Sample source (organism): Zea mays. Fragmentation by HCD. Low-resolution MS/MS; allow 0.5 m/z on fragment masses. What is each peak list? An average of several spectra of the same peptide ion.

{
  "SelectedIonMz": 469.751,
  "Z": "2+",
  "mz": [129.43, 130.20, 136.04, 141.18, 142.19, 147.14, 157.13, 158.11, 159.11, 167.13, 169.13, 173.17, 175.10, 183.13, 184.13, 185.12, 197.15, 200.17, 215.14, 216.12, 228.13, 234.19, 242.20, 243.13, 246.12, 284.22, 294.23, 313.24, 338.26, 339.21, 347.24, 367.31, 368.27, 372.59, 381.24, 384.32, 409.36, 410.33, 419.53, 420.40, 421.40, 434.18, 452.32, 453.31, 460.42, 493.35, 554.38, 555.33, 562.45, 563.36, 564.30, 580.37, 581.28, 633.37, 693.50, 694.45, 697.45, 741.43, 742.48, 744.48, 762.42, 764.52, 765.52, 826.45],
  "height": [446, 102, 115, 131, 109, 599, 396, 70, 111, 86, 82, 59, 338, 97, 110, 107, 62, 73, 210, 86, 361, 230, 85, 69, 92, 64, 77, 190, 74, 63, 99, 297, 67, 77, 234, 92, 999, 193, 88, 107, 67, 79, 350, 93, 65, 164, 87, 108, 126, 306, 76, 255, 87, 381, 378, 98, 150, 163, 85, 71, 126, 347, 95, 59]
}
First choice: SSALQAFSK (near certain, 99%)
PTMs: none | Chemical formula: C41H67N11O14 | Theoretical neutral mass: 937.4869 Da | Explained intensity: 42% | Backbone bonds with an ion: 6 of 8
What each peak is:
y2	234.19
y3	381.24
y4	452.32
y5	580.37
y6	693.50
y6(2+)	347.24
y7	764.52
b2	175.10
b3	246.12
y5-17	563.36
y6-18(2+)	338.26
b2-18	157.13
b3-18	228.13
y1 or a2	147.14
y4+i	453.31
y5-17+i	564.30
y5+i	581.28
y6+i	694.45
y7+i	765.52